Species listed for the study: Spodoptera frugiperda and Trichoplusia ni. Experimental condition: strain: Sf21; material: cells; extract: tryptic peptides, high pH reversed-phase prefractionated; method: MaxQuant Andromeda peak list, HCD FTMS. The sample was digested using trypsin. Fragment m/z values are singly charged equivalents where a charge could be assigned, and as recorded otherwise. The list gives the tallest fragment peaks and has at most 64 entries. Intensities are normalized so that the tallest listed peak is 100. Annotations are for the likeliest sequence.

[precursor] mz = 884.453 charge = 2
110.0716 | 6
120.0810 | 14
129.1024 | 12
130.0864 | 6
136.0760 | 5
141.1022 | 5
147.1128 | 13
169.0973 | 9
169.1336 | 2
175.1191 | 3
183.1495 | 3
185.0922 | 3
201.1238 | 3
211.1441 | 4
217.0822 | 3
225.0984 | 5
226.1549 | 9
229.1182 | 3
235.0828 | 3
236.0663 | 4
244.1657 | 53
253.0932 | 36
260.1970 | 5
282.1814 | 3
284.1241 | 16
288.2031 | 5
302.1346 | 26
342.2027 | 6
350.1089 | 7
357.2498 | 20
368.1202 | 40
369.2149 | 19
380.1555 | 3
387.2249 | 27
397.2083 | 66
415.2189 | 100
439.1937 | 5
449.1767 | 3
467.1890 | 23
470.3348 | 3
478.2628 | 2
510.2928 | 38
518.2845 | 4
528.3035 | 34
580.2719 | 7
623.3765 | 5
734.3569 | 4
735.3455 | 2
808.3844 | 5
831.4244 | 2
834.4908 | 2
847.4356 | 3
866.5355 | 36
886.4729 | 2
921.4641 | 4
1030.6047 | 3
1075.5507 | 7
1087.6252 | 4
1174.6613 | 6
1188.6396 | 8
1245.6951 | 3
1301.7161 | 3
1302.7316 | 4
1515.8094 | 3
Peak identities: 147.11: y1+, 260.20: y2+, 518.28: y4+, 734.36: y6+, 847.44: y7+, 1075.55: y9+, 1188.64: y10+, 1301.72: y11+, 1515.81: y13+, 253.09: b2+, 368.12: b3+, 467.19: b4+, 580.27: b5+, 808.38: b7+, 921.46: b8+, 129.10: y1-H2O+, 130.09: y1-NH3+, 415.22: y7-H2O++, 235.08: b2-H2O+, 350.11: b3-H2O+, 449.18: b4-H2O+, 225.10: a2+, 439.19: a4+, 342.20: int(ILD), 110.07: imm(H)
First choice: DHDVILDILSEEELK
Match confidence: 0.99
Modified residues: none
Monoisotopic mass: 1766.8938 Da
Matched intensity: 41%
Bond coverage: 11 of 14
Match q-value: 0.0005
Order not fixed by the main ion series: D1-H2, S10-E11